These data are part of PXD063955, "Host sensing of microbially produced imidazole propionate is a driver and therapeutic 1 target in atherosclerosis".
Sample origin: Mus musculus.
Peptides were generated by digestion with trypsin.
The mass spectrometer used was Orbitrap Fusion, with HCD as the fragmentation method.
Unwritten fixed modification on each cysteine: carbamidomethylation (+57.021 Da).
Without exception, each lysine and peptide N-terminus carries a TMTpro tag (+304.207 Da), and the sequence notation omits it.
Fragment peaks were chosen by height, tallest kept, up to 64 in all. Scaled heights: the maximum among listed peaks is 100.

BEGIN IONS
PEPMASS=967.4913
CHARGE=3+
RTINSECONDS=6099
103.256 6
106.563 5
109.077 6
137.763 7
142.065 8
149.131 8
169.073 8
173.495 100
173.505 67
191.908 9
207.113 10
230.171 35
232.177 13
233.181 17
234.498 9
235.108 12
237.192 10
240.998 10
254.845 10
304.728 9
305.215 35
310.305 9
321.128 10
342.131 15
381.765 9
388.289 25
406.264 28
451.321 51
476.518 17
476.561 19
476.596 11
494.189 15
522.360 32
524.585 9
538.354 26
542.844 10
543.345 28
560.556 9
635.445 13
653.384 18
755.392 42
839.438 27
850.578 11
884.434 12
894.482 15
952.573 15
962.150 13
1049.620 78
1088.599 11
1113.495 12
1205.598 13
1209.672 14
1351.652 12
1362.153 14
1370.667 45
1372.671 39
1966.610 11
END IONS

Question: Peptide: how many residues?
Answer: It contains 17 residues.

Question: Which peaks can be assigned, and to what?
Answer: 305.22 is tag ion; 406.26 is b1; 451.32 is y1; 538.35 is y2; 543.35 is y4^2; 653.38 is y3; 755.39 is b4; 884.43 is b5; 894.48 is y10^2; 1113.50 is b7

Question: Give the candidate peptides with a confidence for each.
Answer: TSFDENDSEELEDKDSK
Match confidence: very high
Also possible: none close

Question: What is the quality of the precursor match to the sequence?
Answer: Computed m/z 967.4870, giving +4.4 ppm error.

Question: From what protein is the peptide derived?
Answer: Eukaryotic translation initiation factor 5B (Eif5b, Q05D44), residues 107 to 123.